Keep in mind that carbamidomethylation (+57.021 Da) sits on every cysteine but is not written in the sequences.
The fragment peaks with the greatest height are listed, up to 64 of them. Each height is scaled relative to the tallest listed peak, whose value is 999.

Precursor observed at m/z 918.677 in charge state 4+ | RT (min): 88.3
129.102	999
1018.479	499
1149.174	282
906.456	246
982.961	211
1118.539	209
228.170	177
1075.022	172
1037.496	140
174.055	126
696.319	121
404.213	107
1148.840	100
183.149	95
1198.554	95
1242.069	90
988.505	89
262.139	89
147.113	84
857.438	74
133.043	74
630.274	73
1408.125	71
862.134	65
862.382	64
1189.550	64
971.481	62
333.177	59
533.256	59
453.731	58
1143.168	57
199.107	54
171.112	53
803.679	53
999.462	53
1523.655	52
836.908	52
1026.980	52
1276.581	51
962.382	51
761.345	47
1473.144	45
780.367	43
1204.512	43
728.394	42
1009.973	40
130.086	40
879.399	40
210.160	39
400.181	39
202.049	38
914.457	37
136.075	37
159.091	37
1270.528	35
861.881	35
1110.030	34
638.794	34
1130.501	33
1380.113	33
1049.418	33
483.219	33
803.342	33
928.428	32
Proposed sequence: KVPTSNTEGGW(diox)SCSLAEYIRHNDMPIYEAADK (fairly confident, 90%)
Modified residues: dioxidation on W11
Molecular formula: C157H239N43O55S2
Monoisotopic mass: 3670.6668 Da
Share of listed intensity explained: 83%
Backbone bonds with an ion: 21 of 31
Measured neutral mass: 3670.679 Da
Stretches of unproven order: K1-V2, P3-T7, E17-Y18, R20-D23, P25-I26
Assignments:
| m/z | ion |
|---|---|
| 147.113 | y1 +K |
| 262.139 | y2 +D |
| 333.177 | y3 +A |
| 404.213 | y4 +A |
| 533.256 | y5 +E |
| 696.319 | y6 +Y |
| 906.456 | y8 +PI |
| 453.731 | y8++ |
| 1037.496 | y9 +M |
| 780.367 | y13++ |
| 836.908 | y14++ +I |
| 982.961 | y16++ +EY |
| 1018.479 | y17++ +A |
| 1075.022 | y18++ +L |
| 1118.539 | y19++ +S |
| 1198.554 | y20++ +C |
| 1242.069 | y21++ +S |
| 1408.125 | y24++ +GGW(diox) |
| 1148.840 | y30+++ |
| 861.881 | y30++++ |
| 228.170 | b2 +KV |
| 728.394 | b7 |
| 857.438 | b8 +E |
| 914.457 | b9 +G |
| 971.481 | b10 +G |
| 1189.550 | b11 +W(diox) |
| 1276.581 | b12 +S |
| 638.794 | b12++ |
| 1523.655 | b14 +CS |
| 129.102 | y1-H2O |
| 130.086 | y1-NH3 |
| 1009.973 | y17-NH3++ |
| 1110.030 | y19-NH3++ |
| 210.160 | b2-H2O |
| 630.274 | b12-NH3++ |
| 171.112 | int(PT-CO) |
| 199.107 | int(PT) |
| 400.181 | int(PTSN) |
| 133.043 | Imm-C(cam) |
| 136.075 | Imm-Y |
| 159.091 | Imm-W |
| 862.134 | y30++++ iso1 |
| 862.382 | y30++++ iso2 |
| 1149.174 | y30+++ iso1 |

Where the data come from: Proteolytic enzyme: trypsin. Mass spectrometer: Orbitrap Exploris 480. Fragmentation method: HCD.